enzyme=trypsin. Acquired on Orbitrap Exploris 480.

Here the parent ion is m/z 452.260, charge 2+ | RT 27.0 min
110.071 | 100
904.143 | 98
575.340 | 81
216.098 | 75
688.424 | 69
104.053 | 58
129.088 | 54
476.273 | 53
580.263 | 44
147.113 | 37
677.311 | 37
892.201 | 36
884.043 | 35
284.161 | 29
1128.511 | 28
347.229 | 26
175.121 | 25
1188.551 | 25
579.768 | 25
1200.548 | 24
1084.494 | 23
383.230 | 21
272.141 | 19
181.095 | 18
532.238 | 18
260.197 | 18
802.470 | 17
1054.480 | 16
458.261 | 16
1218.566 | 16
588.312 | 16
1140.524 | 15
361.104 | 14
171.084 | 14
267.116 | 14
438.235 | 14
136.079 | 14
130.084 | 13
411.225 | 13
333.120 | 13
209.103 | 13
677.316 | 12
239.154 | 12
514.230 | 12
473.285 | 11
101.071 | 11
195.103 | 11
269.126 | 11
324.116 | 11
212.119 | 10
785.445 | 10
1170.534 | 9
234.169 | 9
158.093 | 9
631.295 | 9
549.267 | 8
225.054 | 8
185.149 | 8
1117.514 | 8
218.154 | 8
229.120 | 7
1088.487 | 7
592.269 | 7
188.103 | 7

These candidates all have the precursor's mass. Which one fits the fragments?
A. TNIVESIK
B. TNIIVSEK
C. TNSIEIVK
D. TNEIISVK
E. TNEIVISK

A = TNIVESIK.

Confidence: 99%
Matched peaks:
y(5): 575.340
b(2): 216.098
y(6): 688.424
y(4): 476.273
y(1): 147.113
y(3): 347.229
y(2): 260.197
y(7): 802.470
y(4)-H2O: 458.261
y(1)-NH3: 130.084
b(4)-NH3: 411.225
y(7)-NH3: 785.445
a(2): 188.103